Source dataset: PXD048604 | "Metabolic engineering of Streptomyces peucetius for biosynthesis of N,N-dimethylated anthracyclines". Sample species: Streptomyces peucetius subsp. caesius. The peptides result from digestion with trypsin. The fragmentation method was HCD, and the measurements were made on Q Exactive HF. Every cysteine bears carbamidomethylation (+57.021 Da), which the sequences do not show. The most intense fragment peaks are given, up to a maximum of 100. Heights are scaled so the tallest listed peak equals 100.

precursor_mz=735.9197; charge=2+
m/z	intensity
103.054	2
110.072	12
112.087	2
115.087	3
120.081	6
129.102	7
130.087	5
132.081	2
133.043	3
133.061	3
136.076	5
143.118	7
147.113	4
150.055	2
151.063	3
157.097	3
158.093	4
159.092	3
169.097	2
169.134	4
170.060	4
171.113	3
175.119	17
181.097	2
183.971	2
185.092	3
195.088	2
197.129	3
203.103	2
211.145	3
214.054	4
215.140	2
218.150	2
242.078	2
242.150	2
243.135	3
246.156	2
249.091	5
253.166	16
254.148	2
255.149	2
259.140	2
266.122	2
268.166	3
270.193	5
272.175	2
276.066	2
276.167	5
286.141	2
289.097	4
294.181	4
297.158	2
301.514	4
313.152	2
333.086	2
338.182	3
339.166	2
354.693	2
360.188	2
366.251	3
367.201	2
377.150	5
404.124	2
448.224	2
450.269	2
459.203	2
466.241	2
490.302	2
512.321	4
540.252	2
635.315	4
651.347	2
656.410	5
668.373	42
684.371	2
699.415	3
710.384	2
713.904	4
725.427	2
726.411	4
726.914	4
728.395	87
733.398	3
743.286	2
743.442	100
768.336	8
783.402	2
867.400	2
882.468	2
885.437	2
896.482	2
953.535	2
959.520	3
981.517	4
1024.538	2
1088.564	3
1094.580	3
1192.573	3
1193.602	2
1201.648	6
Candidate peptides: {"LRLETDPGVLTTR": "99%"}
PTMs: none | Theoretical neutral mass: 1469.8202 Da | Error: +3.2 ppm | Intensity explained: 54% | Bond coverage: 8 of 12
Interpreted peaks:
ion	m/z
imm R-NH3	112.09
GV-CO internal	129.10
GV internal	157.10
y1-NH3	158.09
y1	175.12
TT-H2O internal	185.09
LT-H2O internal	197.13
TT internal	203.10
LT internal	215.14
LE internal	243.14
b2-NH3	253.17
y2-NH3	259.14
b2	270.19
y2	276.17
y3-NH3	360.19
b3-NH3	366.25
y4	490.30
b4	512.32
b6-H2O	710.38
y7-H2O	725.43
y7-NH3	726.41
precursor-H2O 2+	726.91
b6	728.40
y7	743.44
b8	882.47
y9	959.52
y10	1088.56
y11	1201.65
Looks chimeric with: TM[+15.9949]QLNVGGNMDFK (2+), giving y1 147.11, b2 249.09, y2 294.18, b3 377.15, y4 540.25, y7 768.34, y8 867.40